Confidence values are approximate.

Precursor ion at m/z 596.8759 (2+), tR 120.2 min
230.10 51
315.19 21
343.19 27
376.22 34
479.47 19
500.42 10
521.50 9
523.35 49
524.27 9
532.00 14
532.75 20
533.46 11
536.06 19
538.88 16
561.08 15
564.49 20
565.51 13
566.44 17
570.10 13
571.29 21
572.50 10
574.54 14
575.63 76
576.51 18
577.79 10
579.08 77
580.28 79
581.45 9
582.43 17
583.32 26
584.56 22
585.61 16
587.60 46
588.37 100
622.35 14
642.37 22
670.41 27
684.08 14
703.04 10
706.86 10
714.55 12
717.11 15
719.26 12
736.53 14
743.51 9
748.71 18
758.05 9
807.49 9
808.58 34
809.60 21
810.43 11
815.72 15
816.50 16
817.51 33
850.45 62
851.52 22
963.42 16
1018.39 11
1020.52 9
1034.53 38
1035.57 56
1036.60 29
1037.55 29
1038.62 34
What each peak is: y1 376.22; y2 523.35; y3 580.28; y5 736.53; y6 850.45; b1 343.19; b5 670.41; b6 817.51; a1 315.19; a5 642.37; p-H2O 2+ 587.60; y2 13C 524.27; y3 13C 581.45; y6 13C 851.52
Peptide call: (tmt)-INVGGFK(tmt) (0.45); else (tmt)-LNVGGFK(tmt) (0.45)
The I/L forms fit the peaks equally well.

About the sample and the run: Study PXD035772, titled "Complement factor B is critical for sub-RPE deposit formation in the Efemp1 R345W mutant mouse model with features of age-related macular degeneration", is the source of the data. Sample: Mus musculus. Proteolysis was carried out with trypsin. Tandem mass spectra were obtained on Orbitrap Fusion Lumos by means of CID fragmentation. Low-resolution MS/MS; allow 0.5 m/z on fragment masses.